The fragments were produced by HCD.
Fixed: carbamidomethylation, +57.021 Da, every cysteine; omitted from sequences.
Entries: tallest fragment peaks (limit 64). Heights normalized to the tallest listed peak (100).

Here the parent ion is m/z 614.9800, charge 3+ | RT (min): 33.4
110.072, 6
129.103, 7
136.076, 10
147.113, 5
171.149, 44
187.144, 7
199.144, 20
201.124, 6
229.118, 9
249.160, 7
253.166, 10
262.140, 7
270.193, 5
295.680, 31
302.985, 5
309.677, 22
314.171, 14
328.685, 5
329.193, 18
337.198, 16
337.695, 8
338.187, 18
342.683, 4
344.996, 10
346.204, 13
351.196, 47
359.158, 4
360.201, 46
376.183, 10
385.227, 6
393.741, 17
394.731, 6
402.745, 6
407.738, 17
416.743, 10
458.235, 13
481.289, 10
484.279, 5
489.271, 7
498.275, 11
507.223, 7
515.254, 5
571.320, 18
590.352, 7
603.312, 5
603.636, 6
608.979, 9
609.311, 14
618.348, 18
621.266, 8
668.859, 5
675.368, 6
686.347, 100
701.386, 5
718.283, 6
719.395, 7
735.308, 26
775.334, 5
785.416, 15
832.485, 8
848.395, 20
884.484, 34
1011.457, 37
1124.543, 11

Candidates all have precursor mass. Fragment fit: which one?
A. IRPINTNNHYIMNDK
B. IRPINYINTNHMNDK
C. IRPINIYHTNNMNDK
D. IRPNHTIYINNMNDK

IRPNHTIYINNMNDK, listed as D. b and y ions with a match: 6 for A, 6 for B, 8 for C and 19 for D.

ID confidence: secure, 99%
Peak identities: [(147.11, "y(1) +K"), (262.14, "y(2) +D"), (376.18, "y(3) +N"), (507.22, "y(4) +M"), (621.27, "y(5) +N"), (735.31, "y(6) +N"), (848.40, "y(7) +I"), (1011.46, "y(8) +Y"), (1124.54, "y(9) +I"), (270.19, "b(2) +IR"), (481.29, "b(4) +PN"), (618.35, "b(5) +H"), (309.68, "b(5) 2+"), (719.40, "b(6) +T"), (360.20, "b(6) 2+"), (832.49, "b(7) +I"), (416.74, "b(7) 2+"), (498.28, "b(8) 2+ +Y"), (668.86, "b(11) 2+ +INN"), (129.10, "y(1)-H2O"), (359.16, "y(3)-NH3"), (718.28, "y(6)-NH3"), (253.17, "b(2)-NH3"), (701.39, "b(6)-H2O"), (351.20, "b(6)-H2O 2+"), (407.74, "b(7)-H2O 2+"), (489.27, "b(8)-H2O 2+"), (590.35, "a(5)"), (608.98, "parent-H2O 3+"), (609.31, "parent-NH3 3+"), (110.07, "imm H"), (136.08, "imm Y")]